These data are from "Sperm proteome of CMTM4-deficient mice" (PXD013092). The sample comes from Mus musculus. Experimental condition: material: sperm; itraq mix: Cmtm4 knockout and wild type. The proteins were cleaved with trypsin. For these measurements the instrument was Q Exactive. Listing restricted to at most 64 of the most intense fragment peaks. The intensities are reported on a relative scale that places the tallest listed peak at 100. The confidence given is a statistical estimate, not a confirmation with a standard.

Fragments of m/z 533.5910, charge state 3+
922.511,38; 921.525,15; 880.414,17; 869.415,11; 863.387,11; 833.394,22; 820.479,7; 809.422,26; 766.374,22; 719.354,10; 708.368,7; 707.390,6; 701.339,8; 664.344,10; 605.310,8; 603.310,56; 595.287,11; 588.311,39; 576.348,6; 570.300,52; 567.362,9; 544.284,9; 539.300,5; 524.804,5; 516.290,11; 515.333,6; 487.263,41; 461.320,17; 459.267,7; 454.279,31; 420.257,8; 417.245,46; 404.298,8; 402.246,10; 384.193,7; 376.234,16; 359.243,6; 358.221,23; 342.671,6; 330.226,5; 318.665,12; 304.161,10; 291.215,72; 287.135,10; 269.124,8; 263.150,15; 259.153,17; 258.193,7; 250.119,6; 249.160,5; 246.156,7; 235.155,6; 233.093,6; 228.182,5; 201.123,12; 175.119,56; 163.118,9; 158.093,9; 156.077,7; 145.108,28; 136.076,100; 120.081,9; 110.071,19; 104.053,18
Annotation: immonium M at 104.053; immonium Y at 136.076; tag ion at 145.108; y1-NH3 at 158.093; y1 at 175.119; b1 at 259.153; y2-NH3 at 287.135; y2 at 304.161; a2 at 330.226; b2 at 358.221; y3 at 417.245; a3 at 459.267; b3 at 487.263; b4-H2O at 570.300; b4 at 588.311; y5 at 603.310; b5-H2O at 701.339; b5 at 719.354; y6 at 766.374; b6 at 833.394; y7-NH3 at 863.387; y7 at 880.414
Sequence: [+144.1021]-NVETMNYADIER
Estimated probability: 0.99
Monoisotopic mass: 1597.7528 Da
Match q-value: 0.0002
Protein's organism: Mus musculus
Residues the ladder does not order: A8-D9